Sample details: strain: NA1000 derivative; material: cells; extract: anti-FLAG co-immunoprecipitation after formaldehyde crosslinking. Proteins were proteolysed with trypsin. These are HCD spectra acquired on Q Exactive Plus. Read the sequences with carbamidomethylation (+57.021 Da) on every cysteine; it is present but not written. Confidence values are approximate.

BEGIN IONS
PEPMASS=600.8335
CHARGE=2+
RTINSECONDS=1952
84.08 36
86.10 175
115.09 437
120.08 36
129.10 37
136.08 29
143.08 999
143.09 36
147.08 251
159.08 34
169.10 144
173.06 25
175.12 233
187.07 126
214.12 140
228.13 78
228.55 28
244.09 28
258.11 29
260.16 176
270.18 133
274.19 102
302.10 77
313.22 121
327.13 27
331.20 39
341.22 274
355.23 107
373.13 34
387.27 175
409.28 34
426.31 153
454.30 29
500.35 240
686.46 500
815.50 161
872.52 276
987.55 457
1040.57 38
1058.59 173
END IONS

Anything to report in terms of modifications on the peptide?
Yes. The peptide carries the following: deamidation on N4.

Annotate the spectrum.
143.08 -> b2; 686.46 -> y6; 987.55 -> y9; 115.09 -> a2; 872.52 -> y8; 500.35 -> y4; 175.12 -> y1; 86.10 -> imm(L/I); 387.27 -> y3; 1058.59 -> y10; 815.50 -> y7; 214.12 -> b3; 187.07 -> int AN(deam); 274.19 -> y2; 302.10 -> int N(deam)GE; 1040.57 -> y10-H2O; 373.13 -> int AN(deam)GE; 159.08 -> int AN(deam)-CO; 258.11 -> int AAN(deam); 244.09 -> int AN(deam)G; 173.06 -> int N(deam)G

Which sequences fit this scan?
{"AAAN(deam)GESVILVR": 0.99}

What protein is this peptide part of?
Pyruvate, phosphate dikinase (CCNA_01538, A0A0H3C7L8), residues 437 to 448.

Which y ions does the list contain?
y1, y2, y3, y4, y6, y7, y8, y9 and y10.

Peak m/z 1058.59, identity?
The m/z 1058.59 peak is y10, meaning the last 10 residues (ANGESVILVR), charge 1+.